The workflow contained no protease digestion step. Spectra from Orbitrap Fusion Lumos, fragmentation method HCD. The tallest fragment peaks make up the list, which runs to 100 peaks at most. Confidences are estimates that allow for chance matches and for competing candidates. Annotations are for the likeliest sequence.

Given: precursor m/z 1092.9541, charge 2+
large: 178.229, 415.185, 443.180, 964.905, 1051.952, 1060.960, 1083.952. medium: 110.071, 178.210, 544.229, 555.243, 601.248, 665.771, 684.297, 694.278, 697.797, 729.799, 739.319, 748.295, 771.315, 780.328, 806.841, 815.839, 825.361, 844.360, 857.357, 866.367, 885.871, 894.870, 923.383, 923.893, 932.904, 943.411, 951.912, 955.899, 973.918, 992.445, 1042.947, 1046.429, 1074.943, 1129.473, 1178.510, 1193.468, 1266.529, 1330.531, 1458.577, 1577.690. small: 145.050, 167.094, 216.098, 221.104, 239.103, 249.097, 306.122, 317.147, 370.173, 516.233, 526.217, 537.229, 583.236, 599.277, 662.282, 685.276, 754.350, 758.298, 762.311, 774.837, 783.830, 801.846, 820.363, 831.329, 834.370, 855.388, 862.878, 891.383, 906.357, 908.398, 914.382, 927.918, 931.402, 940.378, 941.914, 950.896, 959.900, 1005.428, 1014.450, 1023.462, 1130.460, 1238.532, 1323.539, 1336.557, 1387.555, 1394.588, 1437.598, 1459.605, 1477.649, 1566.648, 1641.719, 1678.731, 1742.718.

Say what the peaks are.
239.103  y2
555.243  y6
855.388  y10
992.445  y11
1178.510  y13
1336.557  y15
1742.718  y19
249.097  b2
306.122  b3
443.180  b4
544.229  b5
601.248  b6
748.295  b7
906.357  b9
1193.468  b12
1330.531  b13
665.771  b13^2+
1387.555  b14
694.278  b14^2+
1458.577  b15
729.799  b15^2+
780.328  b16^2+
815.839  b17^2+
866.367  b18^2+
894.870  b19^2+
923.383  b20^2+
973.918  b21^2+
537.229  y6-H2O
1566.648  y17-H2O
783.830  y17-H2O^2+
1577.690  y18-CH4SO
1678.731  y19-CH4SO
862.878  y19-H2O^2+
931.402  y20-H2O^2+
959.900  y21-H2O^2+
526.217  b5-H2O
583.236  b6-H2O
831.329  b8-H2O
943.411  b10-CH4SO
1046.429  b11-H2O
1129.473  b12-CH4SO
1266.529  b13-CH4SO
685.276  b14-H2O^2+
1394.588  b15-CH4SO
771.315  b16-H2O^2+
806.841  b17-H2O^2+
857.357  b18-H2O^2+
885.871  b19-H2O^2+
914.382  b20-H2O^2+
964.905  b21-H2O^2+
221.104  a2
415.185  a4
516.233  a5
1060.960  p-CH4SO^2+
1083.952  p-H2O^2+
216.098  int(GTG)
317.147  int(TGTG)
110.071  imm H
923.893  b20^2+ M+1

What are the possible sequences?
  [-17.0265]-QHGHTGM[+15.9949]TGTGEHGATATGGTYG | 99%

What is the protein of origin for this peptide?
Predicted protein (F2CRC9, Hordeum vulgare), residues 103 to 125 (other genes whose proteins hold it: 1).

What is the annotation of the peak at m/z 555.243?
The ion at m/z 555.243 is y6, corresponding to the last 6 residues (TGGTYG), charge 1+.